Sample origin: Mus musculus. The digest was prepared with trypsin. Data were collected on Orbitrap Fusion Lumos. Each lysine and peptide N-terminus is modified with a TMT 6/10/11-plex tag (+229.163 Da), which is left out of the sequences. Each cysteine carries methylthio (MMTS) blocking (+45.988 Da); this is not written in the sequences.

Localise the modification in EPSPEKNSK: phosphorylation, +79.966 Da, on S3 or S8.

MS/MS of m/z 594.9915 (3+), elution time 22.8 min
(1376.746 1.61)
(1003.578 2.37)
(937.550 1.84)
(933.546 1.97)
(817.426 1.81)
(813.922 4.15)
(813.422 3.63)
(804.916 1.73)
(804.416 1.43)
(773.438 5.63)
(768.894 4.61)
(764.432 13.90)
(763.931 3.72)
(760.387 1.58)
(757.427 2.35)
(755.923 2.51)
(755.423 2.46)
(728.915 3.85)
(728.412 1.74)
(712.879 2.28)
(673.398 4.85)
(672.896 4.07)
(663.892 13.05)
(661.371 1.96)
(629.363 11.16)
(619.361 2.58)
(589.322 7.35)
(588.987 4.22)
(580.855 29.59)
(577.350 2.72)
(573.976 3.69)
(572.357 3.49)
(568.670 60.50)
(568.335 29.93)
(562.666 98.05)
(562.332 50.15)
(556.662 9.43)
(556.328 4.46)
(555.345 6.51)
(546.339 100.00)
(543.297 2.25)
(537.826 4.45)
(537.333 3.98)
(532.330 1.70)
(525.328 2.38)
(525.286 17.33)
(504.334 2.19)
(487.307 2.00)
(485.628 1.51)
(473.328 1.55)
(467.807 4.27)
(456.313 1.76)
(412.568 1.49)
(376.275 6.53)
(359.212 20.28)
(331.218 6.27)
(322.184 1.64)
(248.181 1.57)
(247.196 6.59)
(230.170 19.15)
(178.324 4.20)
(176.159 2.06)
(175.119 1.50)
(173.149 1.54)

y4^2+ at 467.807, y3 at 577.350 and y6^2+ at 580.855 can be matched with the modification on S3, but not with it on S8. EPS[Phospho]PEKNSK, modified at S3.

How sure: near certain
Assignments:
230.170	intact tag
331.218	a1
359.212	b1
376.275	y1
467.807	y4^2+
525.286	b3-H3PO4
532.330	y5^2+
562.332	p-H3PO4^3+
562.666	p-H3PO4^3+ 13C
577.350	y3
580.855	y6^2+
588.987	p-H2O^3+
589.322	p-NH3^3+
663.892	y8-H3PO4^2+
712.879	y8^2+